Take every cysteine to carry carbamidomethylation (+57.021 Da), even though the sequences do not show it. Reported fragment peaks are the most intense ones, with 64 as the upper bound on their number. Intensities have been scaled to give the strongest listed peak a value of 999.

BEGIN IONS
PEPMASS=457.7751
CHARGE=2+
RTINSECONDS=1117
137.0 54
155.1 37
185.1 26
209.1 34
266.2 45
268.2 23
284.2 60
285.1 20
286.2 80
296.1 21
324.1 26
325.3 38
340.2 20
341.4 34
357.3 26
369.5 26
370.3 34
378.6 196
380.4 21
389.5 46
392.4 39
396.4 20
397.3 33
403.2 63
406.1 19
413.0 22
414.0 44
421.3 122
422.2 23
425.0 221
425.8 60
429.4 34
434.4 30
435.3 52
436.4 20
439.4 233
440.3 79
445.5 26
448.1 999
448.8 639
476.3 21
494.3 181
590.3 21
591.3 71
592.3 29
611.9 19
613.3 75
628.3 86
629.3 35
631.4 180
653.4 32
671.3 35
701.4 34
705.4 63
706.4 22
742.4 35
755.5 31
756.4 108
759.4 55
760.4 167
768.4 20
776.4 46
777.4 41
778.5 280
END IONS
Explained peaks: 448.8 -> precursor-18^2, 778.5 -> y_6, 494.3 -> y_4, 631.4 -> y_5 or b_5, 760.4 -> b_6, 421.3 -> b_3, 403.2 -> b_3-18, 155.1 -> y_1, 742.4 -> b_6-18, 397.3 -> y_3, 422.2 -> b_3 iso1, 476.3 -> y_4-18
ID: K(+8)FHPLEK(+8)
Certainty: 0.99
Modifications: a heavy SILAC label on K1 and a heavy SILAC label on K7 | Chemical formula: C31[13C]12H67N7[15N]4O10 | Monoisotopic mass: 913.5356 Da | Mass error: +0.0 ppm | Explained intensity: 33% | Cleavages seen: 4 of 6 | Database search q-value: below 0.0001 | Protein match: Arginine repressor (argR, A6QH66) | Protein positions: 70-76 | Order not fixed by the main ion series: F2-H3, L5-E6

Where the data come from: This sample is of Staphylococcus aureus subsp. aureus str. Newman origin. The protease here was trypsin. Fragmentation technique: CID. Fragments were measured at unit resolution, so match them within 0.5 m/z.